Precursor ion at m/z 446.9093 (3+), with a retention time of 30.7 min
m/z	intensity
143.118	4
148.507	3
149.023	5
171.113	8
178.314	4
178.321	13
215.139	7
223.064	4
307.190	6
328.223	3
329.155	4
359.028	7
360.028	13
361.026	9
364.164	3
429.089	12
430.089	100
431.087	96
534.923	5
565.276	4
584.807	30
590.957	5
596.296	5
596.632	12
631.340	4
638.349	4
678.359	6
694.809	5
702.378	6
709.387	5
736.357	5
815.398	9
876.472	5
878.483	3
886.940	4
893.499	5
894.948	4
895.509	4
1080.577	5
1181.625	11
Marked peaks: 584.807 is y10(2+), 638.349 is z5, 709.387 is z6, 171.113 is b2, 631.340 is c6, 702.378 is c7, 1080.577 is c10, 1181.625 is c11, 143.118 is a2
What it could be:
  AVSNLEAHLQTR (prob. 90%)
Cleavages seen: 5 of 11
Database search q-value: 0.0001
Residues whose order the peaks leave open: A1-V2, S3-E6, H8-Q10

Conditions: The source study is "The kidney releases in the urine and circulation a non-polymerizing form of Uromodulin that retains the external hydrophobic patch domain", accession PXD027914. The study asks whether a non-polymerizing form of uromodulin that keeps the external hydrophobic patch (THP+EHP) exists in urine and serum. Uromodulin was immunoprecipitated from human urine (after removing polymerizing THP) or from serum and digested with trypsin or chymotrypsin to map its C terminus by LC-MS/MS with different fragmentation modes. Experimental condition: organism: Homo sapiens; method: Orbitrap Fusion Lumos, trypsin digest, EThcD. Proteolysis: trypsin. Ions fragmented via EThcD.